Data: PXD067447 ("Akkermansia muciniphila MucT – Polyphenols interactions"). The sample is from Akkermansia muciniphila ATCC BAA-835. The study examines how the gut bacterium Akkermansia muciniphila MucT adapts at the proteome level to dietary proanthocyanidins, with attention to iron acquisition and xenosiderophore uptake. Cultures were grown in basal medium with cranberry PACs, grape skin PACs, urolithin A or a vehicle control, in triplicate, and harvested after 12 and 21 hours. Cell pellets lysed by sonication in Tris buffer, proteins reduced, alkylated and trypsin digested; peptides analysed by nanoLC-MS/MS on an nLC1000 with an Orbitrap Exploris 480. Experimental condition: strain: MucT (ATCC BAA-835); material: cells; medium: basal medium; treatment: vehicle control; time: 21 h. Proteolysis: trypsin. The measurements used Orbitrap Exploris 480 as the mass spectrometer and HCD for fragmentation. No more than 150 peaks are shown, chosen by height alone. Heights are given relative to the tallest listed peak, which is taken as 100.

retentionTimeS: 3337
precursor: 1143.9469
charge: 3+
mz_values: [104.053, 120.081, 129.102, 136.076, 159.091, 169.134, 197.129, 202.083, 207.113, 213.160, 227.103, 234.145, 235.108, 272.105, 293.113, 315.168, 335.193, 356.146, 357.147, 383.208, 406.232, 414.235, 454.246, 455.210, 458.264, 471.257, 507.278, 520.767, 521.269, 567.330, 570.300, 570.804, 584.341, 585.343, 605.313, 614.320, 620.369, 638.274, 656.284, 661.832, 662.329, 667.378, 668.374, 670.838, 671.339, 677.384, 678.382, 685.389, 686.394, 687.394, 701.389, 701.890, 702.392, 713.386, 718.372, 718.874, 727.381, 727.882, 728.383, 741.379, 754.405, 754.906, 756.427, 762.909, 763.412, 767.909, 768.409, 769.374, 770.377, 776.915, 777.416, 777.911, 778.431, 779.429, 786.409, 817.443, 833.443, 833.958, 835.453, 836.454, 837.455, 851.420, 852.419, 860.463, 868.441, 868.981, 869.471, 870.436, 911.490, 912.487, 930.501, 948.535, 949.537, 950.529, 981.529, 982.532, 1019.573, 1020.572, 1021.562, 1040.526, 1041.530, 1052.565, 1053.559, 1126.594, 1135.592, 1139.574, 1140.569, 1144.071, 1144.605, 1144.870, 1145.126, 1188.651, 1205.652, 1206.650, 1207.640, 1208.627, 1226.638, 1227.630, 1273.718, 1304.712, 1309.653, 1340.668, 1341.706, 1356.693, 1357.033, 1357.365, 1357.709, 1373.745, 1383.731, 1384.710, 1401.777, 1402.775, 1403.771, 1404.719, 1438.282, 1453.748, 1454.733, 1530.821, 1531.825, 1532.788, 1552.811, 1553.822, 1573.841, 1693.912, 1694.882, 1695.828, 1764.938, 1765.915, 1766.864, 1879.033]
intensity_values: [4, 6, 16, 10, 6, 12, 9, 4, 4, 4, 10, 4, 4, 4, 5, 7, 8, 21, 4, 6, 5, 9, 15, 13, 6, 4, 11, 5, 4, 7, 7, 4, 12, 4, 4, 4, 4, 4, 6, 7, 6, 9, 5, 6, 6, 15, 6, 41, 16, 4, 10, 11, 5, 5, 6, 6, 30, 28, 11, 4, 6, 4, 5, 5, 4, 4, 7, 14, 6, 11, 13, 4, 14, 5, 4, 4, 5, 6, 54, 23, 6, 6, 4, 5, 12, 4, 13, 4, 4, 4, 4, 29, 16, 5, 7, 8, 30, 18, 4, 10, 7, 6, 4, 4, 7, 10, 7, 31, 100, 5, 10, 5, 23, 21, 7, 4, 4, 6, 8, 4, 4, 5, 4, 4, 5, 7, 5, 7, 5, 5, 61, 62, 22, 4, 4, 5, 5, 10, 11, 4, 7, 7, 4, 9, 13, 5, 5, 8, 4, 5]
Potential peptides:
1. GGLKDLTPEEVSNLVIAYEPVWAIGTGLTATSK 99%
Molecular formula: C155H249N37O50
Calculated monoisotopic mass: 3428.8079 Da
Precursor mass error: +3.2 ppm
Intensity explained: 66%
Backbone bonds with an ion: 25 of 32
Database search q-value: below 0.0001
From protein: Triosephosphate isomerase (tpiA, B2UP29)
Protein positions: 152-184
Precursor neutral mass: 3428.819 Da
Order not fixed by the main ion series: G1-D5, P8-E9, I16-A17, S32-K33
Peak labels: 129.102: y1-H2O, 136.076: immonium Y, 159.091: immonium W, 169.134: int(PV-CO), 197.129: int(PV), 202.083: int(SN), 207.113: int(AY-CO), 213.160: int(LV), 227.103: int(PE), 234.145: y2, 235.108: int(AY), 293.113: int(YE), 315.168: int(SNL), 335.193: y3, 356.146: int(PEE), 357.147: int(PEE) iso1, 383.208: b8-NH3++, 406.232: y4, 414.235: int(GLKD), 454.246: int(PVWA), 458.264: int(KDLT), 471.257: b5, 507.278: y5, 520.767: b10++, 521.269: b10++ iso1, 567.330: int(PVWAI), 570.300: b11++, 570.804: b11++ iso1, 584.341: b6, 585.343: b6 iso1, 620.369: y6, 656.284: int(PEEVSN), 661.832: b13-H2O++, 662.329: b13-H2O++ iso1, 667.378: b7-H2O, 670.838: b13++, 671.339: b13++ iso1, 677.384: y7, 678.382: y7 iso1, 685.389: b7, 686.394: b7 iso1, 687.394: b7 iso2, 701.389: y14++, 701.890: y14++ iso1, 702.392: y14++ iso2, 718.372: b14-H2O++, 718.874: b14-NH3++, 727.381: b14++, 727.882: b14++ iso1, 728.383: b14++ iso2, 767.909: b15-H2O++, 768.409: b15-NH3++, 776.915: b15++, 777.416: b15++ iso1, 777.911: b15++ iso2, 778.431: y8, 779.429: y8 iso1, 817.443: y9-H2O, 835.453: y9, 836.454: y9 iso1, 837.455: y9 iso2, 860.463: b17-NH3++, 868.981: b17++, 911.490: b9, 912.487: b9 iso1, 930.501: y18-H2O++, 948.535: y10, 949.537: y10 iso1, 1019.573: y11, 1020.572: y11 iso1, 1040.526: b10, 1041.530: b10 iso1, 1205.652: y12, 1206.650: y12 iso1, 1208.627: b12-H2O, 1226.638: b12, 1304.712: y13, 1340.668: b13, 1401.777: y14, 1402.775: y14 iso1, 1403.771: y14 iso2, 1453.748: b14, 1530.821: y15, 1531.825: y15 iso1, 1552.811: b15, 1553.822: b15 iso1